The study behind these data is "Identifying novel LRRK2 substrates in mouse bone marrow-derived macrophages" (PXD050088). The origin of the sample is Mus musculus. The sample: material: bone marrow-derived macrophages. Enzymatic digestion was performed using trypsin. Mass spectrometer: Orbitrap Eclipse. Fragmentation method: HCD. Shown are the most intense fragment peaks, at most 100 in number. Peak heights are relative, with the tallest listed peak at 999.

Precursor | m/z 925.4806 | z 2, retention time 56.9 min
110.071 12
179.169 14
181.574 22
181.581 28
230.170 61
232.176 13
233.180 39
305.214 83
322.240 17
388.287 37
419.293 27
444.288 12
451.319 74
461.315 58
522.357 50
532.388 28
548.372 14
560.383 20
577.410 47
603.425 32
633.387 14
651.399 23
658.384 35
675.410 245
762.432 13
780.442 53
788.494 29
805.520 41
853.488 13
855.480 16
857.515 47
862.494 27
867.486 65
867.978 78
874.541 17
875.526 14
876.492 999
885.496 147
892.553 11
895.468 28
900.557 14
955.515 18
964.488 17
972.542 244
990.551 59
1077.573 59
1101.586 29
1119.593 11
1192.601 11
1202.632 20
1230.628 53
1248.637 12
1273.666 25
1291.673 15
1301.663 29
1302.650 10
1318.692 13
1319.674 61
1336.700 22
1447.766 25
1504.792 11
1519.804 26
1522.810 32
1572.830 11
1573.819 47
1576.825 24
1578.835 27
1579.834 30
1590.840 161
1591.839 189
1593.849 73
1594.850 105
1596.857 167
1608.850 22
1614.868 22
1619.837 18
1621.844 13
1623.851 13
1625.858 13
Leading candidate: [TMTpro]-RVDLS[Phospho]DEEAK[TMTpro], probability 99%
Modifications: a TMTpro tag on the N-terminus, phosphorylation on S5 and a TMTpro tag on K10; Theoretical neutral mass: 1848.9480 Da; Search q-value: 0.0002; Organism: Mus musculus; Order not shown by the fragments: none
Peaks accounted for: 451.319 (y(1)+), 522.357 (y(2)+), 651.399 (y(3)+), 780.442 (y(4)+), 895.468 (y(5)+), 461.315 (b(1)+), 560.383 (b(2)+), 675.410 (b(3)+), 788.494 (b(4)+), 633.387 (y(3)-H2O+), 762.432 (y(4)-H2O+), 964.488 (y(6)-H3PO4+), 1077.573 (y(7)-H3PO4+), 1192.601 (y(8)-H3PO4+), 1291.673 (y(9)-H3PO4+), 658.384 (b(3)-NH3+), 857.515 (b(5)-H3PO4+), 972.542 (b(6)-H3PO4+), 1101.586 (b(7)-H3PO4+), 1230.628 (b(8)-H3PO4+), 1301.663 (b(9)-H3PO4+), 532.388 (a(2)+), 876.492 (prec-H3PO4++), 305.214 (cleaved tag)